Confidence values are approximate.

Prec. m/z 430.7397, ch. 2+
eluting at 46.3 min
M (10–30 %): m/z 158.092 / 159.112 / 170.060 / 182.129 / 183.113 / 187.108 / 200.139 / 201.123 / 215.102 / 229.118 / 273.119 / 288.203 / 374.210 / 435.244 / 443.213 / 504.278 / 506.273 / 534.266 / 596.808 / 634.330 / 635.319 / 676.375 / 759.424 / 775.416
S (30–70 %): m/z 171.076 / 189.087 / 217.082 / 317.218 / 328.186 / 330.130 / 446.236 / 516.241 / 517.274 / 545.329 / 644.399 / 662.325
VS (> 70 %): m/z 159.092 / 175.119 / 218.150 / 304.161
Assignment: TDVDIVAK 99%
Elemental formula: C37H65N9O14
Theoretical neutral mass: 859.4651 Da
Mass error: -0.3 ppm
Intensity explained: 35%
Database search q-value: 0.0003
Protein: DEAD-box ATP-dependent RNA helicase RhpA (rhlE, Q5LTH1)
Protein's organism: Ruegeria pomeroyi
Peak identities: {"189.087": "a2", "200.139": "y2-H2O", "201.123": "y2-NH3", "217.082": "b2", "218.150": "y2", "317.218": "y3", "328.186": "internal VDI", "330.130": "internal DVD", "443.213": "internal DVDI", "545.329": "y5", "644.399": "y6", "759.424": "y7"}

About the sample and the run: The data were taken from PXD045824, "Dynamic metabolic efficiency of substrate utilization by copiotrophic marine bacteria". The study covers Alteromonas macleodii and Ruegeria pomeroyi DSS-3. Experimental condition: strain: DSS-3; material: cells; medium: glucose + acetate. Digestion: trypsin. Acquired on Orbitrap Fusion.